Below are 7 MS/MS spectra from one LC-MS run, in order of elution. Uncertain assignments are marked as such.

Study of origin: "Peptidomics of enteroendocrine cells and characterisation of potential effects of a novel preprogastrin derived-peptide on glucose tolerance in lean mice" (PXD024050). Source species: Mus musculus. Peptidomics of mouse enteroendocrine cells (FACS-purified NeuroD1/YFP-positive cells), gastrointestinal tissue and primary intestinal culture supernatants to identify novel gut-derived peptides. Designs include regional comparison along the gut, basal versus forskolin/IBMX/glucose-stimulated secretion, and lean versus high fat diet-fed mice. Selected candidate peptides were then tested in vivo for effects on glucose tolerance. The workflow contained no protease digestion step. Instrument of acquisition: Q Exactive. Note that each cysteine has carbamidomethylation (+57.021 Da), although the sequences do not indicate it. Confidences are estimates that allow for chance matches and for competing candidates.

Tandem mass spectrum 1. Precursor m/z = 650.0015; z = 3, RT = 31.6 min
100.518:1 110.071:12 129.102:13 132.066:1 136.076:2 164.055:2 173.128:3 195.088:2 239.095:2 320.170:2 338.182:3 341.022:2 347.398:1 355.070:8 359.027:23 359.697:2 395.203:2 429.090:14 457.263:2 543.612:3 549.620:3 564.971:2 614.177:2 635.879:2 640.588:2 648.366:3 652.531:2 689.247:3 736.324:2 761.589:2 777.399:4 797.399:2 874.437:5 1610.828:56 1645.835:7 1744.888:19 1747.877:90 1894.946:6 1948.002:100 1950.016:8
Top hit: SIHGGSGGRGVSVSSTRFVT
Estimated confidence: very likely
Molecular formula: C81H134N28O28
Calculated mass: 1946.9922 Da
Precursor mass error: -4.9 ppm
Backbone bonds with an ion: 5 of 19
Labelled peaks:
mz,ion
797.399,y7
648.366,y12^2
777.399,y16^2
1610.828,y17
1747.877,y18
874.437,y18^2
338.182,b3
395.203,b4
320.170,b3-18
173.128,a2
1948.002,p
195.088,int(HG)
110.071,imm H

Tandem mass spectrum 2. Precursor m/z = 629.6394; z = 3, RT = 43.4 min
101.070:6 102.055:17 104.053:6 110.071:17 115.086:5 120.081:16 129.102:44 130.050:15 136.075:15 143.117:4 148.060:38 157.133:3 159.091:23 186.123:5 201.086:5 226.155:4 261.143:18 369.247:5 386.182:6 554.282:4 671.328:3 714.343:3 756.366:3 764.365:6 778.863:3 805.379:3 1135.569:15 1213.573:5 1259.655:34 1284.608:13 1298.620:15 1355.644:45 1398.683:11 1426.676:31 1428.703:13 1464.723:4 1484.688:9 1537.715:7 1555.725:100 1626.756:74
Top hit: AAWGKVGGHAAEYGAEALE
Estimated confidence: likely
Competing matches: AAWGKIGGHGAEYGAEALE (long shot)
Labelled peaks (first sequence):
mz,ion
148.060,y1
261.143,y2
386.182,b4
1135.569,b12
1298.620,b13
1355.644,b14
1426.676,b15
1555.725,b16
1626.756,b17
130.050,y1-18
1484.688,y15-17
1537.715,b16-18
805.379,b17-17^2
115.086,a2
1398.683,a15
186.123,int(GK)
201.086,int(AE)
102.055,imm E
110.071,imm H
136.075,imm Y
159.091,imm W

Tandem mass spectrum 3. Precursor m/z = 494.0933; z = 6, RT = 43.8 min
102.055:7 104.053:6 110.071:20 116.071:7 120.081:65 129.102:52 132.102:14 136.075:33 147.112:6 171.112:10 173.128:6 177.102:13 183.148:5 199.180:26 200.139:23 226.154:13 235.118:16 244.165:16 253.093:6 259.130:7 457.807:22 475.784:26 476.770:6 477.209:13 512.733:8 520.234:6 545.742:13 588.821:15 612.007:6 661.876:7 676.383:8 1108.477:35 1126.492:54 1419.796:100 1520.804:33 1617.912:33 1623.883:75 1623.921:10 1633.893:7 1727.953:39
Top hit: ELHDPHYFSPIGFPHKRPHFLYPK
Estimated confidence: very likely
Molecular formula: C144H199N37O32
Calculated mass: 2958.5082 Da
Precursor mass error: +2.7 ppm
Backbone bonds with an ion: 7 of 23
Labelled peaks:
mz,ion
147.112,y1
244.165,y2
661.876,y10^2
1419.796,y11
1623.883,y13
612.007,y15^3
520.234,b8^2
1126.492,b9
129.102,y1-18
226.154,y2-18
477.209,b4-18
1108.477,b9-18
102.055,a1
171.112,int(IG)
235.118,int(PH)
253.093,int(HD)
110.071,imm H
120.081,imm F
136.075,imm Y

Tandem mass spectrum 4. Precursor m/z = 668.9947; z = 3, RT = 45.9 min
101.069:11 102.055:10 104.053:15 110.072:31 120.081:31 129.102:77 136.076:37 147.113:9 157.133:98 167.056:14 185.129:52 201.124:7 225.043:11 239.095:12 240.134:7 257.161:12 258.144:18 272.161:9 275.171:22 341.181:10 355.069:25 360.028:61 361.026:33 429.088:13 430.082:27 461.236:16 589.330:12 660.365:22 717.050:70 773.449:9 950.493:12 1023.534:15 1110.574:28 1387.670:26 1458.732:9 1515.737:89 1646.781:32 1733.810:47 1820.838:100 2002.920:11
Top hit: ALSSMGANYSSYLAKADQK
Estimated confidence: near certain
Molecular formula: C86H137N23O30S
Calculated mass: 2003.9622 Da
Precursor mass error: +0.0 ppm
Backbone bonds with an ion: 14 of 18
Labelled peaks:
mz,ion
147.113,y1
275.171,y2
461.236,y4
589.330,y5
660.365,y6
773.449,y7
1023.534,y9
1110.574,y10
1387.670,y12
1458.732,y13
1515.737,y14
1646.781,y15
1733.810,y16
1820.838,y17
185.129,b2
272.161,b3
129.102,y1-18
257.161,y2-18
258.144,y2-17
341.181,b4-18
157.133,a2
201.124,int(LS)
101.069,imm Q
104.053,imm M
136.076,imm Y

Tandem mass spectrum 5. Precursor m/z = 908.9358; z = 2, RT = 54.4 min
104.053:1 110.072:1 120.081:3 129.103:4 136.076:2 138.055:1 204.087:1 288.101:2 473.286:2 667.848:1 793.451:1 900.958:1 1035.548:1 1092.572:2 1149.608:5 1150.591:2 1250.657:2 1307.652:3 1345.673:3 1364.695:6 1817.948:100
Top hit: MSSFGGTGGGSVRIGSGGVF
Estimated confidence: very likely
Molecular formula: C77H121N23O26S
Calculated mass: 1815.8574 Da
Precursor mass error: -0.2 ppm
Backbone bonds with an ion: 6 of 19
Labelled peaks:
mz,ion
1035.548,y11
1092.572,y12
1149.608,y13
1250.657,y14
1307.652,y15
1364.695,y16
288.101,b3-18
104.053,imm M
120.081,imm F

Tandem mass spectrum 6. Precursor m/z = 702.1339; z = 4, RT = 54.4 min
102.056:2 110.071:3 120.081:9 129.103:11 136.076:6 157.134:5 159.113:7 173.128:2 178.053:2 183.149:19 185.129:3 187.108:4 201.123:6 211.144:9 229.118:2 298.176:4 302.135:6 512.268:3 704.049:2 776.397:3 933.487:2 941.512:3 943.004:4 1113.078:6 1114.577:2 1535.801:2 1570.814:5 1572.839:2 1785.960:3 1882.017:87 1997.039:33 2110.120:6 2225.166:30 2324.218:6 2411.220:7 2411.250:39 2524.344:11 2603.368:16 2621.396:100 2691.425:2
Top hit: LAPLSVDIDPTIQQVRQEEREQIK
Estimated confidence: very likely
Molecular formula: C121H205N35O41
Calculated mass: 2804.5032 Da
Precursor mass error: +1.2 ppm
Backbone bonds with an ion: 9 of 23
Labelled peaks:
mz,ion
1570.814,y12
1882.017,y15
941.512,y15^2
1997.039,y16
2110.120,y17
704.049,y17^3
2225.166,y18
1113.078,y18^2
2324.218,y19
2411.250,y20
2524.344,y21
2621.396,y22
185.129,b2
129.103,y1-18
2603.368,y22-18
157.134,a2
159.113,int(SV-28)
173.128,int(LS-28)
183.149,int(PL-28)
187.108,int(SV)
201.123,int(LS)
211.144,int(PL)
229.118,int(DI)
298.176,int(PLS)
302.135,int(SVD)
102.056,imm E

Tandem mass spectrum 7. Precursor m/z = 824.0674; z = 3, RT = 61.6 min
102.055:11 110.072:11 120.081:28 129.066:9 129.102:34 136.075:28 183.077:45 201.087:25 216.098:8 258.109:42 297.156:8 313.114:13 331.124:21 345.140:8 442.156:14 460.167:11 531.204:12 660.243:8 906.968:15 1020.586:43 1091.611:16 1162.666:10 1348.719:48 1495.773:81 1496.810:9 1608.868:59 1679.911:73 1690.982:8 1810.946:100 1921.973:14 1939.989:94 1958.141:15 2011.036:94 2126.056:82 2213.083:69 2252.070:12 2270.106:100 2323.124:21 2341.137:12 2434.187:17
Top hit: [Acetyl]-SAGSDAEMAIFGEAAPYLRKSEK
Estimated confidence: near certain
Molecular formula: C107H168N28O37S
Calculated mass: 2469.1846 Da
Precursor mass error: -1.7 ppm
Backbone bonds with an ion: 14 of 22
Labelled peaks:
mz,ion
1020.586,y8
1091.611,y9
1162.666,y10
1348.719,y12
1495.773,y13
1608.868,y14
1679.911,y15
1810.946,y16
1939.989,y17
2011.036,y18
2126.056,y19
2213.083,y20
2270.106,y21
2341.137,y22
201.087,b2
258.109,b3
345.140,b4
460.167,b5
531.204,b6
660.243,b7
129.102,y1-18
1921.973,y17-18
2323.124,y22-18
183.077,b2-18
442.156,b5-18
102.055,a1
129.066,int(AG)
216.098,int(AGS)
331.124,int(AGSD)
120.081,imm F
136.075,imm Y